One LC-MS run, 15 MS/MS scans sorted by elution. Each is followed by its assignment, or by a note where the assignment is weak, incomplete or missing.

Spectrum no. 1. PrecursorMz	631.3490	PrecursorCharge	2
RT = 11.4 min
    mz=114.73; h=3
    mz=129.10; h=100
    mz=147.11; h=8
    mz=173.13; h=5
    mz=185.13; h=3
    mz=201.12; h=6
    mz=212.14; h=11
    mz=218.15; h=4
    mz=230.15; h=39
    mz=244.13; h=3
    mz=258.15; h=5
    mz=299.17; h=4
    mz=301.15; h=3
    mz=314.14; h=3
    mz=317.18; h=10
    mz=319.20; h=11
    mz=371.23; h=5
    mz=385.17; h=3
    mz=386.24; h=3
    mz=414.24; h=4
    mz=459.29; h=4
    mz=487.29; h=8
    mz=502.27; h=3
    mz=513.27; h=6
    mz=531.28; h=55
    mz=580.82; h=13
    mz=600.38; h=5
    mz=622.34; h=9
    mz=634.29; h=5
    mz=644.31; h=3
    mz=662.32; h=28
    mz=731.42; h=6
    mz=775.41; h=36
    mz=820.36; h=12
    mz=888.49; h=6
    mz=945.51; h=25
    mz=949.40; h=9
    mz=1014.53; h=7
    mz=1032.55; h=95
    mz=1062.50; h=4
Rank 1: TKSGIIMPDTAK [0.99]
Fragment matches: [(129.10, "y1-H2O"), (147.11, "y1"), (201.12, "y2-NH3"), (212.14, "b2-H2O"), (218.15, "y2"), (230.15, "b2"), (258.15, "internal SGI"), (299.17, "b3-H2O"), (314.14, "internal PDT"), (317.18, "b3"), (319.20, "y3"), (371.23, "internal SGII"), (385.17, "internal PDTA"), (386.24, "internal KSGI"), (459.29, "a5"), (487.29, "b5"), (513.27, "y5-H2O"), (531.28, "y5"), (580.82, "y11++"), (600.38, "b6"), (622.34, "parent-H2O++"), (644.31, "y6-H2O"), (662.32, "y6"), (731.42, "b7"), (775.41, "y7"), (888.49, "y8"), (945.51, "y9"), (1014.53, "y10-H2O"), (1032.55, "y10")]

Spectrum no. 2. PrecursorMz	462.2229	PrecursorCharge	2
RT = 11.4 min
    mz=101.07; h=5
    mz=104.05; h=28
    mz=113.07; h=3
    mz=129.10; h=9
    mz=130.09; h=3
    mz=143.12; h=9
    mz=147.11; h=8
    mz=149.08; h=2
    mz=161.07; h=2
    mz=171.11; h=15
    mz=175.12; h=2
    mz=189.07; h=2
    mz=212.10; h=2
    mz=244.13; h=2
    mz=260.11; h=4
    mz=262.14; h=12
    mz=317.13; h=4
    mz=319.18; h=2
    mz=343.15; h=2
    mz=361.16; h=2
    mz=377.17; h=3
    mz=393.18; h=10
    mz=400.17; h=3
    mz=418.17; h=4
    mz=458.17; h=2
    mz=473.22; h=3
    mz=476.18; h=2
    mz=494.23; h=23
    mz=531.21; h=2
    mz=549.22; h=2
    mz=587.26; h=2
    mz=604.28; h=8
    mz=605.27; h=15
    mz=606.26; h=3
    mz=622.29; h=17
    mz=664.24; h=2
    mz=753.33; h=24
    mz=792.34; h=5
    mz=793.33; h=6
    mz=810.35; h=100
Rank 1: LGMQTMDK [0.99]
Fragment matches: [(101.07, "immonium Q"), (104.05, "immonium M"), (129.10, "y1-H2O"), (130.09, "y1-NH3"), (143.12, "a2"), (147.11, "y1"), (161.07, "internal GM-CO"), (171.11, "b2"), (189.07, "internal GM"), (244.13, "y2-H2O"), (260.11, "internal MQ"), (262.14, "y2"), (317.13, "internal GMQ"), (343.15, "internal MQT-H2O"), (361.16, "internal MQT"), (377.17, "y6++"), (393.18, "y3"), (494.23, "y4"), (604.28, "y5-H2O"), (605.27, "y5-NH3"), (622.29, "y5"), (753.33, "y6"), (792.34, "y7-H2O"), (793.33, "y7-NH3"), (810.35, "y7")]

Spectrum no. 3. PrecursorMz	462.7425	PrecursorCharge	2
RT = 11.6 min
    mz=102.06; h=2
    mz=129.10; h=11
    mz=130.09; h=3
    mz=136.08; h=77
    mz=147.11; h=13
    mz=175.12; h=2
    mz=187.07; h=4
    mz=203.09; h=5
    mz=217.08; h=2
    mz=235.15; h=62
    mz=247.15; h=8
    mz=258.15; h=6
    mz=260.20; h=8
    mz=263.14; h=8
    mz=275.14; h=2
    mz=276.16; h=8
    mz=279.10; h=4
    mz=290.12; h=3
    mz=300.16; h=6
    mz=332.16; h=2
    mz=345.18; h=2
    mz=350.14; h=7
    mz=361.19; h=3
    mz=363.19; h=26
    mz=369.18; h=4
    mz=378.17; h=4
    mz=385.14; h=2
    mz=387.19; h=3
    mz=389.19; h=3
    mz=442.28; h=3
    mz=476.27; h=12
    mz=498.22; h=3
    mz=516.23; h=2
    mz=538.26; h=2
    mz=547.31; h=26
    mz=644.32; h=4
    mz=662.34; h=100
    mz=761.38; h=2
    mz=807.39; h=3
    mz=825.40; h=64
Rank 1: VYDALSEK [0.99]
Fragment matches: [(102.06, "immonium E"), (129.10, "y1-H2O"), (130.09, "y1-NH3"), (136.08, "immonium Y"), (147.11, "y1"), (187.07, "internal DA"), (217.08, "internal SE"), (235.15, "a2"), (258.15, "y2-H2O"), (263.14, "b2"), (276.16, "y2"), (279.10, "internal YD"), (300.16, "internal DAL"), (345.18, "y3-H2O"), (350.14, "internal YDA"), (363.19, "y3"), (378.17, "b3"), (387.19, "internal DALS"), (476.27, "y4"), (547.31, "y5"), (644.32, "y6-H2O"), (662.34, "y6"), (807.39, "y7-H2O"), (825.40, "y7")]

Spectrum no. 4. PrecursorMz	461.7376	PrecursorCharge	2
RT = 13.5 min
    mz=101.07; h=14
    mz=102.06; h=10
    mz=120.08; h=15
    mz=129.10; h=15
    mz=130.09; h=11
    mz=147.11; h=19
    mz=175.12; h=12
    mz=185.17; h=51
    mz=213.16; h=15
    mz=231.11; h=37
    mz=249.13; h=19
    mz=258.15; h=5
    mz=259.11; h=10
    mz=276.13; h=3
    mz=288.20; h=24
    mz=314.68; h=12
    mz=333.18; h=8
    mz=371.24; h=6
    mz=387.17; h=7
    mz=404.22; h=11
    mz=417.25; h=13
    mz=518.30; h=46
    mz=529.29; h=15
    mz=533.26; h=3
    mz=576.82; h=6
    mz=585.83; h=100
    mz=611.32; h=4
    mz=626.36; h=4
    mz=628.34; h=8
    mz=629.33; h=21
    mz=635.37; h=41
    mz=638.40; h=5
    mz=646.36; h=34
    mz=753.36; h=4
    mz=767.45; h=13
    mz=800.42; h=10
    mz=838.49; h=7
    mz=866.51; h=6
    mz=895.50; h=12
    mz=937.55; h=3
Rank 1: EFQTEIR [0.99]
Fragment matches: [(101.07, "immonium Q"), (102.06, "a1"), (120.08, "immonium F"), (175.12, "y1"), (249.13, "a2"), (259.11, "b2-H2O"), (288.20, "y2"), (314.68, "y5-H2O++"), (387.17, "b3-H2O"), (417.25, "y3"), (518.30, "y4"), (628.34, "y5-H2O"), (629.33, "y5-NH3"), (646.36, "y5")]
Another precursor seems to contribute: IVLTRPAVEAGEK (3+, m/z 461.61): y1 147.11, b2 213.16, y3 333.18, y4 404.22, y5 533.26, y8 800.42

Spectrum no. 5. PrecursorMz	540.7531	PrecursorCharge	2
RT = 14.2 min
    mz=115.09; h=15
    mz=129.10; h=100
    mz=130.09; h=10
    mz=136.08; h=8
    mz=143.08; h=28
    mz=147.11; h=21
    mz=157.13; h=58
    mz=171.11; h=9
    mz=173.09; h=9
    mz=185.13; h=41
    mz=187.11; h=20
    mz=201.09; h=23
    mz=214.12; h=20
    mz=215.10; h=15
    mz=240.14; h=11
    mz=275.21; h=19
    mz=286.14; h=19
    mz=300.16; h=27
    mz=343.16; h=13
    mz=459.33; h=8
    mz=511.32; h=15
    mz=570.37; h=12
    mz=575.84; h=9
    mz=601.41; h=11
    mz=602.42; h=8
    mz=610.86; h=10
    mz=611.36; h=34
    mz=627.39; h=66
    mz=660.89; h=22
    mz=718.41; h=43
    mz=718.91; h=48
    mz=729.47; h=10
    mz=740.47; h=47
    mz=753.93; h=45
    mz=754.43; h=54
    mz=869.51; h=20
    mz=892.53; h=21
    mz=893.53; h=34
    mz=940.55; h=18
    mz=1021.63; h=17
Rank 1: LGAADEDSFR [0.60]
Fragment matches: [(171.11, "b2")]

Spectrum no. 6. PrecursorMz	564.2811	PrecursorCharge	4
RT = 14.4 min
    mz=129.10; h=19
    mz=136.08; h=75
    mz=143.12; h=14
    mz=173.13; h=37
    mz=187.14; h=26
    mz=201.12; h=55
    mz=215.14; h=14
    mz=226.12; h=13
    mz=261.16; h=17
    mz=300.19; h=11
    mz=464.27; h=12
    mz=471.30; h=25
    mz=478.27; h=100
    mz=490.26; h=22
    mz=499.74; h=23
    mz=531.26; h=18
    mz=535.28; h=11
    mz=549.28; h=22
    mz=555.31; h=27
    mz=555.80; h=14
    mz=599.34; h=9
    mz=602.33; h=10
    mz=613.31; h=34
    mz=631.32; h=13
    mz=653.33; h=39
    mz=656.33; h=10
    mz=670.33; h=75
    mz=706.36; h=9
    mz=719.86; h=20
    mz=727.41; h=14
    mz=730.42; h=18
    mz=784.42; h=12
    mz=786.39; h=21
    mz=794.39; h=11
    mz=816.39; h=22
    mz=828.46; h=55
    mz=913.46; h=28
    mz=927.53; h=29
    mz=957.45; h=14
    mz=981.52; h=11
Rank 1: IYRESHPDVQNVYYGTANK [0.99]
Fragment matches: [(129.10, "y1-H2O"), (136.08, "immonium Y"), (261.16, "y2"), (490.26, "y5"), (499.74, "b8++"), (549.28, "b9++"), (613.31, "b10++"), (631.32, "b5-H2O"), (653.33, "y6"), (670.33, "b11++"), (719.86, "b12++"), (786.39, "b6"), (794.39, "y14-H2O++"), (816.39, "y7")]

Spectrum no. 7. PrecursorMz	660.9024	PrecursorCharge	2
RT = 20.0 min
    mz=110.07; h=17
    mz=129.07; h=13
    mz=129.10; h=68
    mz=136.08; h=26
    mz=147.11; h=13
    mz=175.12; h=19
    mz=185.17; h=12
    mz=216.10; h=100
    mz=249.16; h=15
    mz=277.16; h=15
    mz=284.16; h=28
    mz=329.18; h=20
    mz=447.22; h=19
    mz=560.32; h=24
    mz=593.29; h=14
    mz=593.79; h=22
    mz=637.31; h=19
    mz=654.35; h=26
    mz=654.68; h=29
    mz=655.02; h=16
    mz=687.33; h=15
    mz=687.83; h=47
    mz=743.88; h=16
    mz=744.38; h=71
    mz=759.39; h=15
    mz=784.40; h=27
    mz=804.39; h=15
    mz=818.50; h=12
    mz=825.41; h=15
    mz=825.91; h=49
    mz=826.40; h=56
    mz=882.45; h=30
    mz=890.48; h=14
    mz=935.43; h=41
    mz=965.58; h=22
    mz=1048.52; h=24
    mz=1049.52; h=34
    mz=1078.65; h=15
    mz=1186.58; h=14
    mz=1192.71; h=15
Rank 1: KNIFISLTEKK [0.90]
Fragment matches: [(129.10, "y1-H2O"), (147.11, "y1"), (818.50, "y7"), (965.58, "y8"), (1078.65, "y9"), (1192.71, "y10")]
Another precursor seems to contribute: TNLYLTSHLMEDKQER (3+, m/z 660.00): y1 175.12, b2 216.10, b3 329.18, y4 560.32, y6 804.39, y7 935.43, y8 1048.52

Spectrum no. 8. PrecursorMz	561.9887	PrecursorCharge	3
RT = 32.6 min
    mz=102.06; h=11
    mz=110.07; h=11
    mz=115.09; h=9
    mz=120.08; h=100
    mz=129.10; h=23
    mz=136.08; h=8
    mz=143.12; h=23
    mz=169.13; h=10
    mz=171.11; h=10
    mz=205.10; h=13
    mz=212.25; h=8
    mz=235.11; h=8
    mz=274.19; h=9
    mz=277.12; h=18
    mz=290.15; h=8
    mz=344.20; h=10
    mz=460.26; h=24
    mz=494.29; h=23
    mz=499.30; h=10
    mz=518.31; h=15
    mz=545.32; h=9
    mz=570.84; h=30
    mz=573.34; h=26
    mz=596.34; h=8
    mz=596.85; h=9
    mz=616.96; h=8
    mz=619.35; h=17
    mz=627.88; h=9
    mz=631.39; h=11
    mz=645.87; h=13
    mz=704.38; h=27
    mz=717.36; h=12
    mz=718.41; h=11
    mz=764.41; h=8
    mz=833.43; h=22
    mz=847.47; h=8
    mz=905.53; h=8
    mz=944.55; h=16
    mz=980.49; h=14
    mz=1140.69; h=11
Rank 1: FGPELPVAELISQKR [0.90]
Fragment matches: [(102.06, "immonium E"), (120.08, "immonium F"), (205.10, "b2"), (518.31, "y4"), (570.84, "y10++"), (631.39, "y5"), (944.55, "y8"), (1140.69, "y10")]

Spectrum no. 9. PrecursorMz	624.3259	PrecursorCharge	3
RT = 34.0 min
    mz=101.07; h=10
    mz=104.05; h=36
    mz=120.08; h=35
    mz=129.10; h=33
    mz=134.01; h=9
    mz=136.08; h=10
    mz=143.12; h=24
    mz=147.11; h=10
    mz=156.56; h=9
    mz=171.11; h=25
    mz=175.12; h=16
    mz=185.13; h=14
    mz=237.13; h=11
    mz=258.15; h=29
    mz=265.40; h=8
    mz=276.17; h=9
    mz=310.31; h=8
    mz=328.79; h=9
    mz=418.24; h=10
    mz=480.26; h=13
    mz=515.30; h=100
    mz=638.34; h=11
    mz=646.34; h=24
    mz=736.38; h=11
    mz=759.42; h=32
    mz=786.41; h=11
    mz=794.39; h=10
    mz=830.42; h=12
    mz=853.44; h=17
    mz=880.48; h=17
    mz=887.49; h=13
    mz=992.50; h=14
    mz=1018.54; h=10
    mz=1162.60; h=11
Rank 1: AVSPAGAEGLMQLMPATAR [0.90]
Fragment matches: [(101.07, "immonium Q"), (104.05, "immonium M"), (143.12, "a2"), (171.11, "b2"), (175.12, "y1"), (258.15, "y5++"), (418.24, "y4"), (515.30, "y5"), (646.34, "y6"), (759.42, "y7"), (853.44, "b10"), (887.49, "y8")]

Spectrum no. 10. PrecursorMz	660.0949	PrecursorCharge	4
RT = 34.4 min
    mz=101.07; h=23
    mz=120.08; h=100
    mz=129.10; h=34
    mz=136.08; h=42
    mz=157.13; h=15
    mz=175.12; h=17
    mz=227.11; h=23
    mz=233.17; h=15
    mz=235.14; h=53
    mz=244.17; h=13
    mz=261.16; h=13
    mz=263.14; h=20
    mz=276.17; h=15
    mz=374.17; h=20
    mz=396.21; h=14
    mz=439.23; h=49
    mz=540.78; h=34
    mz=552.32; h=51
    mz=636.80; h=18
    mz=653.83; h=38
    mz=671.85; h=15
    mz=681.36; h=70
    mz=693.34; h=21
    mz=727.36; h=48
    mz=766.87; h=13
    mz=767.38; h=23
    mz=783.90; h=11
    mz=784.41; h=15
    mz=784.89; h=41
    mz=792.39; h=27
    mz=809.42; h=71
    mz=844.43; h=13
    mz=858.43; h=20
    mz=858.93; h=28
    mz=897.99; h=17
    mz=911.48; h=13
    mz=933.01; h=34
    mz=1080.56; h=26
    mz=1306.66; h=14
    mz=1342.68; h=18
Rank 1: YVPEKFHEQLAPEFLQELYTR [0.99]
Fragment matches: [(101.07, "immonium Q"), (120.08, "immonium F"), (136.08, "immonium Y"), (175.12, "y1"), (227.11, "internal PE"), (233.17, "internal FL-CO"), (235.14, "a2"), (261.16, "internal FL"), (263.14, "b2"), (276.17, "y2"), (374.17, "internal PEF"), (396.21, "y6-H2O++"), (439.23, "y3"), (552.32, "y4"), (671.85, "b11++"), (681.36, "y5"), (784.89, "b13++"), (792.39, "y6-NH3"), (809.42, "y6"), (858.43, "b14++"), (858.93, "b14++ isotope"), (1342.68, "b11")]

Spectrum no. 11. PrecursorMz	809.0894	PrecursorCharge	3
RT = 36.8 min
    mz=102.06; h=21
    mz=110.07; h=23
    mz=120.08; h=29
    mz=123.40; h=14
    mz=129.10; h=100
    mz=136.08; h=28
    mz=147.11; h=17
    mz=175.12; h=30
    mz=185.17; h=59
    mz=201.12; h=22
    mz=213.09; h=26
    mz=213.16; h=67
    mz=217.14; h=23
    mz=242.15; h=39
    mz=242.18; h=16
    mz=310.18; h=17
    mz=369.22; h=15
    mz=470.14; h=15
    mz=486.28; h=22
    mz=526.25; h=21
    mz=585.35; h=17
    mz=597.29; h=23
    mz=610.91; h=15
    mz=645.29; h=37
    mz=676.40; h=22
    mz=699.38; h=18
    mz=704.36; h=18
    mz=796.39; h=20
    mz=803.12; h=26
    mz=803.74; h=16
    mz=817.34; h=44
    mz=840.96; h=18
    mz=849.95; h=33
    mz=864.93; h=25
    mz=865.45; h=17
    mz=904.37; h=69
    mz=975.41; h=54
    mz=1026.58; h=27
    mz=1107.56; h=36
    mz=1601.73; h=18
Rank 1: VILQMLKPAIEDVASGDYGDYK [0.90]
Fragment matches: [(102.06, "immonium E"), (129.10, "y1-H2O"), (136.08, "immonium Y"), (147.11, "y1"), (185.17, "a2"), (213.16, "b2"), (310.18, "y2"), (585.35, "b5"), (645.29, "y5"), (676.40, "b12++"), (817.34, "y7"), (904.37, "y8"), (975.41, "y9")]

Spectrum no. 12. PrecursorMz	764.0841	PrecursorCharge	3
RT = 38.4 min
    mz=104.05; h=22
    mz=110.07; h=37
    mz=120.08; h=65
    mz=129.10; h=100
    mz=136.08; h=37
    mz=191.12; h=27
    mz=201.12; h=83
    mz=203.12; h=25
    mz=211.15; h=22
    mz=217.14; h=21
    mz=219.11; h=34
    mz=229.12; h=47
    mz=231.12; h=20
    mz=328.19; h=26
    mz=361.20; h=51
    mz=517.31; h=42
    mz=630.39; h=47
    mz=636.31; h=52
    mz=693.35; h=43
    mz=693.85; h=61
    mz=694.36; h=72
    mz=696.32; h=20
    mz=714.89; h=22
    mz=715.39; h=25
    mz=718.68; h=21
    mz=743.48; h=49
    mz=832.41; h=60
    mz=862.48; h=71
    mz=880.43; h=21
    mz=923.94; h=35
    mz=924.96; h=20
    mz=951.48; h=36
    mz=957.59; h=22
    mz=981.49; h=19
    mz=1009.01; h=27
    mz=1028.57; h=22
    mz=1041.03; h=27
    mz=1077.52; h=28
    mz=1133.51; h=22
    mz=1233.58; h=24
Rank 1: YGAKLDLTPGTESDVILTLQR [0.90]
Fragment matches: [(136.08, "immonium Y"), (517.31, "y4"), (630.39, "y5"), (714.89, "y13++"), (715.39, "y13++ isotope"), (743.48, "y6"), (862.48, "b8"), (957.59, "y8")]

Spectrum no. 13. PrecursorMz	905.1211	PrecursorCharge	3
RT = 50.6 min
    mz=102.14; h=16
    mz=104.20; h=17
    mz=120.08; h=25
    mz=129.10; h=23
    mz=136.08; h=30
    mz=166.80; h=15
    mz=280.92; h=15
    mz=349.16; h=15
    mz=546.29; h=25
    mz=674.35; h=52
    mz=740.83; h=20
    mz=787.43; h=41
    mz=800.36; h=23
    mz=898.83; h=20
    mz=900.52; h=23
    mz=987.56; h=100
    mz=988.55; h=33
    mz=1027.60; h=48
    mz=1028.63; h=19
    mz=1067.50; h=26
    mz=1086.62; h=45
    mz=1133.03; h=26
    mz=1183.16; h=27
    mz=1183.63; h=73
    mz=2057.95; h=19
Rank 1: YGQDNAGSKMGLEEFVSLIQEEIR [0.90]
Fragment matches: [(120.08, "immonium F"), (136.08, "immonium Y"), (349.16, "b3"), (546.29, "y4"), (674.35, "y5"), (740.83, "b14++"), (787.43, "y6"), (900.52, "y7"), (987.56, "y8"), (1086.62, "y9")]

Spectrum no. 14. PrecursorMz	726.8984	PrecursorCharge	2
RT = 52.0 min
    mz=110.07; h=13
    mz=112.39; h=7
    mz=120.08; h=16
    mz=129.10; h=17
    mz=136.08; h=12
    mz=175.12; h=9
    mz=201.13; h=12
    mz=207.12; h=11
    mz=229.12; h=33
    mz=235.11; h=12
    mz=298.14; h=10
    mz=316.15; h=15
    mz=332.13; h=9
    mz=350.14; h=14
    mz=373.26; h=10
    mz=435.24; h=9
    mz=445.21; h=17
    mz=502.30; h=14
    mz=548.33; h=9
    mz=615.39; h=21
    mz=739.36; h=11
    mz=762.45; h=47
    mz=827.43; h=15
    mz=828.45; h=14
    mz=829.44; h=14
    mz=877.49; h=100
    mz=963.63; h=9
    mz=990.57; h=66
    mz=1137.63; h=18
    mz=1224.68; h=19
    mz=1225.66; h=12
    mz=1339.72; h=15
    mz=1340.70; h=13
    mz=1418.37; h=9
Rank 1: LDSFLDFLEVVR [0.99]
Fragment matches: [(120.08, "immonium F"), (175.12, "y1"), (201.13, "a2"), (207.12, "internal SF-CO"), (229.12, "b2"), (235.11, "internal SF"), (298.14, "b3-H2O"), (316.15, "b3"), (350.14, "internal DSF"), (373.26, "y3"), (445.21, "b4-H2O"), (502.30, "y4"), (615.39, "y5"), (762.45, "y6"), (877.49, "y7"), (990.57, "y8"), (1137.63, "y9"), (1224.68, "y10"), (1339.72, "y11")]

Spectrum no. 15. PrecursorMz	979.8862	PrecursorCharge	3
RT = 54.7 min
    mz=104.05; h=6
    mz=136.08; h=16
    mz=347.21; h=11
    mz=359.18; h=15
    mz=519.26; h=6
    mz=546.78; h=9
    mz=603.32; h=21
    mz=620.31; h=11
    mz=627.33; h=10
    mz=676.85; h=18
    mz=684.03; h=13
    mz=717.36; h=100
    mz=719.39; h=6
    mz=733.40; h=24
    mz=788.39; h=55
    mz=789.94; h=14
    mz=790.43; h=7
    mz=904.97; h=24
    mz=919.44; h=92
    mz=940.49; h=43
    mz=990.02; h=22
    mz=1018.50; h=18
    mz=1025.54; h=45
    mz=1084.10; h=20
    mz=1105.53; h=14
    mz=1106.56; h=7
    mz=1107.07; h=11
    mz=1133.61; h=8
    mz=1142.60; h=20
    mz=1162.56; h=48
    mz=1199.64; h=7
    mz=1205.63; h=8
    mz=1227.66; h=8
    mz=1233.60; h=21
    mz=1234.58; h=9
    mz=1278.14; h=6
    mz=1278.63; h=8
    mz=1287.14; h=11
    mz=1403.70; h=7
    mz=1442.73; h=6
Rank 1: SVIALGMVPGGGLFVPFRVPDLPWSGLR [0.60]
Fragment matches: [(104.05, "immonium M"), (1084.10, "y20++"), (1133.61, "y21++"), (1227.66, "y23++")]
Another precursor seems to contribute: VAKEQGHEVNIFLLDDAVAYAMTGLAGSVMAPTGDTAR (4+, m/z 980.49): y3 347.21, y5 519.26, y7 717.36, y8 788.39, y9 919.44, y10 1018.50, y11 1105.53, y12 1162.56, b11 1205.63, y15 1403.70

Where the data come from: Sample origin: Acididesulfobacillus acetoxydans. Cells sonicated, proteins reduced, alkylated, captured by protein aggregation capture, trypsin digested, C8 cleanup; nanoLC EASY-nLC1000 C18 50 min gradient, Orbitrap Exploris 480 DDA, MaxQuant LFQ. Sample conditions: strain: DSM 29876; material: cells; medium: anoxic basal medium with glycerol and yeast extract; time: mid-exponential phase; treatment: nitrate as electron acceptor (20 mM nitrate). Protease for the digest: trypsin. Instrument used: Orbitrap Exploris 480. Fragmentation used: HCD.